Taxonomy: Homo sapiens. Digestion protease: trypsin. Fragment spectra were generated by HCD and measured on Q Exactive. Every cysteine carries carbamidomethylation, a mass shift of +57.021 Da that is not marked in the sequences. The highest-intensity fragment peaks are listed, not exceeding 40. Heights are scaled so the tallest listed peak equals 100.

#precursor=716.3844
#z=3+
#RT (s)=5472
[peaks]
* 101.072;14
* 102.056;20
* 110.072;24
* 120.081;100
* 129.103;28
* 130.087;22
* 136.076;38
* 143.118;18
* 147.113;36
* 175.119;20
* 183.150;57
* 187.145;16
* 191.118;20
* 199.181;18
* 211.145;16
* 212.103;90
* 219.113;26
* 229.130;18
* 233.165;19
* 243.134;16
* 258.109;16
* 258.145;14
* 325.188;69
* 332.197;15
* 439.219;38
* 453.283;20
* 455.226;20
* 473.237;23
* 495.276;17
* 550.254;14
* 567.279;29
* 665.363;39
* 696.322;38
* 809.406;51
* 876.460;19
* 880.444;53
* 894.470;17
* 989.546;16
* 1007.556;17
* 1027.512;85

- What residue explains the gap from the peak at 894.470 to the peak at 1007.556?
  A difference of 113.086 is observed; it matches leucine or isoleucine (L/I), residue mass 113.084.

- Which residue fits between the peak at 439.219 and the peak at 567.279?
  The two peaks differ by 128.060; this matches glutamine (Q), residue mass 128.059.

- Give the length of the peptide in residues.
  Number of residues: 17.

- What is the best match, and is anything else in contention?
  ETK[GG]PIPNLIFAIEQYEK, 0.99

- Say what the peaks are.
  147.113 (y1 +K); 439.219 (y3 +YE); 567.279 (y4 +Q); 696.322 (y5 +E); 809.406 (y6 +I); 880.444 (y7 +A); 1027.512 (y8 +F); 473.237 (b3 +ETK[GG]); 894.470 (b7); 1007.556 (b8 +L); 129.103 (y1-H2O); 130.087 (y1-NH3); 258.145 (y2-H2O); 550.254 (y4-NH3); 455.226 (b3-H2O); 665.363 (b5-H2O); 876.460 (b7-H2O); 989.546 (b8-H2O); 495.276 (b8-H2O++); 102.056 (a1); 183.150 (internal PI-CO); 191.118 (internal FA-CO); 211.145 (internal PI); 212.103 (internal PN); 219.113 (internal FA); 243.134 (internal IE); 258.109 (internal EQ); 325.188 (internal IPN); 332.197 (internal IFA); 453.283 (internal K[GG]PI); 101.072 (imm(Q)); 120.081 (imm(F)); 136.076 (imm(Y))